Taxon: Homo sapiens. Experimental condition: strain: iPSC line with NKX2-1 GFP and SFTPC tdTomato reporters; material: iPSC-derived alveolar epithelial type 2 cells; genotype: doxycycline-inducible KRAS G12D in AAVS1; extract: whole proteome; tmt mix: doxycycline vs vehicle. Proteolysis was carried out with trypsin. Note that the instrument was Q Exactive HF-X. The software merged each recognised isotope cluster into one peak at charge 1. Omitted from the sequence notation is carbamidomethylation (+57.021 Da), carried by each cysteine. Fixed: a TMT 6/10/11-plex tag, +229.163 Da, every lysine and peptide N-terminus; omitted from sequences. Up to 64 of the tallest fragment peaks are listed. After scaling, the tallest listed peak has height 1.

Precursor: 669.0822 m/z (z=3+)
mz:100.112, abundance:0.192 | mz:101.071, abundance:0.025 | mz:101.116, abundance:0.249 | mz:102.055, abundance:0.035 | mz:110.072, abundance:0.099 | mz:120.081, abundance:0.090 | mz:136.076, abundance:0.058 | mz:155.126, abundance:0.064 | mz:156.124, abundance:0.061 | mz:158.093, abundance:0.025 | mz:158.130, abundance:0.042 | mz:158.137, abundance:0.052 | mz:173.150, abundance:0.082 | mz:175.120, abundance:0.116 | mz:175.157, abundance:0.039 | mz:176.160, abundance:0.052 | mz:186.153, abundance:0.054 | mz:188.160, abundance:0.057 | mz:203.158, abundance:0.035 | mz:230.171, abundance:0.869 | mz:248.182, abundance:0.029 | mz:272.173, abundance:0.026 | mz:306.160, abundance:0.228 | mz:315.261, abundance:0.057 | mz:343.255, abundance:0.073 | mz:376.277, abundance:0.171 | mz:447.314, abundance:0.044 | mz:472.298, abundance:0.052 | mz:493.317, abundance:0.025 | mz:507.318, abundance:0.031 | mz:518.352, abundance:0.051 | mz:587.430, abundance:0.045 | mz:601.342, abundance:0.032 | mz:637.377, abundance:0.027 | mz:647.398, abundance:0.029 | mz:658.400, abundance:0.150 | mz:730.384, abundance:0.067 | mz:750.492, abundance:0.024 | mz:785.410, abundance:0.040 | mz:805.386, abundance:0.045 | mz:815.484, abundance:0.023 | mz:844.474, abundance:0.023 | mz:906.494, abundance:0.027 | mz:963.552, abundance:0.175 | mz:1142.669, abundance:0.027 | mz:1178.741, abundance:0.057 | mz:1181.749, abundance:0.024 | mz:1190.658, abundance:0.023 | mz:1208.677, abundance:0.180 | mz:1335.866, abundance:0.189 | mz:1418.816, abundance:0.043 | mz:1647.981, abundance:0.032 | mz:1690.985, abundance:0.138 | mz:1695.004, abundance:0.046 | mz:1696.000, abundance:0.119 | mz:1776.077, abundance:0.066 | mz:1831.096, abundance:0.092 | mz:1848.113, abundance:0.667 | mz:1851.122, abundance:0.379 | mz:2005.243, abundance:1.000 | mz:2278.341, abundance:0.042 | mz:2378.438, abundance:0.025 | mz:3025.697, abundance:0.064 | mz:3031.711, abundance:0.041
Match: KYIKDYMK
Posterior probability: 0.90
Other candidates: none in contention
Elemental formula: C83[13C]16H161N15[15N]4O21S
Theoretical neutral mass: 2004.2253 Da
Error: -0.3 ppm
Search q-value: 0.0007
Ion assignments: 376.277 -> y1 +K, 507.318 -> y2 +M, 785.410 -> y4 +DY, 1142.669 -> y5 +K, 1418.816 -> y7 +YI, 587.430 -> b1 +K, 750.492 -> b2 +Y, 1335.866 -> b5 +IKD, 815.484 -> b7++ +YM, 2005.243 -> parent, 136.076 -> immonium Y, 230.171 -> intact tag